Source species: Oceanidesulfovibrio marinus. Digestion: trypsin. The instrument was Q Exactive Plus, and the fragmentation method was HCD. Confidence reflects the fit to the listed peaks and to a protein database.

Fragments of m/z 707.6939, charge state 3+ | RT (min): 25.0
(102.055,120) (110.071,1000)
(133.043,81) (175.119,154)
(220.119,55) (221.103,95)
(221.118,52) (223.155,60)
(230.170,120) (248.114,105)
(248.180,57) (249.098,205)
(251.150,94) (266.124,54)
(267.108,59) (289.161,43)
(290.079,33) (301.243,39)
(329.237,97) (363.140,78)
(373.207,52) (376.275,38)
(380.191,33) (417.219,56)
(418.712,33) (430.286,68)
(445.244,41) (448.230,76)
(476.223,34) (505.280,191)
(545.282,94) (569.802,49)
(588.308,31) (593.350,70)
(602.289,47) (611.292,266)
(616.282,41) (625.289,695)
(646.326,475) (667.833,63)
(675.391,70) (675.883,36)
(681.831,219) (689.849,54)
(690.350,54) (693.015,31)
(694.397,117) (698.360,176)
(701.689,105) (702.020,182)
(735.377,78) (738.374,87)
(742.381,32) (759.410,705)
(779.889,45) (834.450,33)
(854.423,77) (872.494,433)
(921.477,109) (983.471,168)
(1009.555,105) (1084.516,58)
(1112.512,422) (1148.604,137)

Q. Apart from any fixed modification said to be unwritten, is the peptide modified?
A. Yes. Mods: a TMT 6/10/11-plex tag on the N-terminus and carbamidomethylation on C5.

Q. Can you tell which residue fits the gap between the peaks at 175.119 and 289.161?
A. It works out to 114.042, which fits asparagine (N) (residue mass 114.043).

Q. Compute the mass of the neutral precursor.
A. (m/z − 1.00728) × 3 = 2120.060 Da.

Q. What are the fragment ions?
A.
175.119: y1
289.161: y2
417.219: y3
545.282: y4
646.326: y5
759.410: y6
872.494: y7
1009.555: y8
505.280: y8²⁺
569.802: y9²⁺
329.237: b1
430.286: b2
593.350: b3
694.397: b4
854.423: b5
983.471: b6
1112.512: b7
625.289: b8²⁺
681.831: b9²⁺
738.374: b10²⁺
742.381: y6-NH3
616.282: b8-H2O²⁺
779.889: b11-H2O²⁺
301.243: a1
1084.516: a7
701.689: precursor-H2O³⁺
702.020: precursor-NH3³⁺
223.155: HL-CO internal
249.098: EH-H2O internal
251.150: HL internal
267.108: EH internal
290.079: C(+57.02)E internal
380.191: EHL internal
102.055: immonium E
110.071: immonium H
133.043: immonium C(cam)
230.170: intact tag

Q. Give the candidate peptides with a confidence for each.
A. {"(+229.16)-VTYTC(+57.02)EEHLITQQNR": "99%"}